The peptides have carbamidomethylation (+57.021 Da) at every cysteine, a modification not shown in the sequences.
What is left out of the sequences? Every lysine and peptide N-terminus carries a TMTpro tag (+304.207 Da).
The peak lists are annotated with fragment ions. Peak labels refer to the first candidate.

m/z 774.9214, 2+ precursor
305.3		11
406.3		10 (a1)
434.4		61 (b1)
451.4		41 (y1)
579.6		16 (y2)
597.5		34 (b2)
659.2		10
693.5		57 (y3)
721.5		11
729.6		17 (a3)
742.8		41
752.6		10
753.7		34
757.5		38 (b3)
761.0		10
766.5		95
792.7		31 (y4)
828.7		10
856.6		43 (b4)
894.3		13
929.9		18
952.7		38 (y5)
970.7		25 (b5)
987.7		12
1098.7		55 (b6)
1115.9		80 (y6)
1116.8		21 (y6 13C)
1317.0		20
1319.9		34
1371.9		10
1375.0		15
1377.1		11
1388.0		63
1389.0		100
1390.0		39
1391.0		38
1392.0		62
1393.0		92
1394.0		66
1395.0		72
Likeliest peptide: EYCVNQK
Chance of being right: 0.99
Competing matches: -
PTMs: only the fixed ones
Monoisotopic mass: 1547.8263 Da
Explained intensity: 39%
Bond coverage: 6 of 6
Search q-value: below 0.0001
Source protein: Ubiquitin carboxyl-terminal hydrolase 16 (USP16, Q9Y5T5)
Residues: 507-513

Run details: Species sampled: Homo sapiens. The study maps protein targets of stereochemically defined, alkyne-tagged tryptoline acrylamide electrophiles (stereoprobes) in human cancer cells. It combines protein-directed and cysteine-directed activity-based protein profiling of compound-treated cells. Each run appears to combine several compound treatments in one multiplexed sample. The sample: strain: Ramos; material: cells. Protein digestion was performed with trypsin. The peptide ions were fragmented by CID. Fragment masses are of low resolution, good to about 0.5 m/z.